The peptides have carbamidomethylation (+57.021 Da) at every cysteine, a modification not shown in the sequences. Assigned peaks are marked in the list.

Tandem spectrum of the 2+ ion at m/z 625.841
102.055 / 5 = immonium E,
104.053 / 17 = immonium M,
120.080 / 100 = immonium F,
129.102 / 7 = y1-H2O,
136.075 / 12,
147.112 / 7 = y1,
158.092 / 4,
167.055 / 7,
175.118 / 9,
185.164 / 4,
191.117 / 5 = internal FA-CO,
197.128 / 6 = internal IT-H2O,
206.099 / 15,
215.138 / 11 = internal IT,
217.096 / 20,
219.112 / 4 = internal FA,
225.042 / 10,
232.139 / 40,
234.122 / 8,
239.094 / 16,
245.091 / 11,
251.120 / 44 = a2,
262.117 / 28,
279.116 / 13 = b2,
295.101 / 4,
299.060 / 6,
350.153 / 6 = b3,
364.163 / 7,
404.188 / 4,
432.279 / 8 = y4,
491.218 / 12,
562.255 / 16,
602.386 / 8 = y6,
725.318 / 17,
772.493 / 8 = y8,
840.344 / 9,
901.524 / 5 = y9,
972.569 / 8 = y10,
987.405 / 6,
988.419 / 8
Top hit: MFAEGIGITALK (secure)
Mods: none; Chemical formula: C57H95N13O16S; Theoretical neutral mass: 1249.6740 Da; Bond coverage: 6 of 11; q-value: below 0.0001; Source protein: Uncharacterized protein (NITMOv2_1370, A0A0K2GB31); Position in protein: 219-230; Protein's organism: Nitrospira moscoviensis; Measured neutral mass: 1249.667 Da

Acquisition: Organism(s): Nitrospira moscoviensis. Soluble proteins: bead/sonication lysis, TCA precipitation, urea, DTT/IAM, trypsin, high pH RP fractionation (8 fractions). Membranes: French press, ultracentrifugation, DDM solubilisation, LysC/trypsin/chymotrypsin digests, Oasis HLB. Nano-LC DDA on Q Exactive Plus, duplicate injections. The sample: run type: fraction series; strain: M-1; genome: NZ_CP011801.1; material: cells; medium: NOB mineral salts medium with nitrite; setting: membrane bioreactor, steady state; extract: soluble protein fraction, high pH reversed-phase fractionated; fraction: high pH fraction 8. Protease for the digest: trypsin.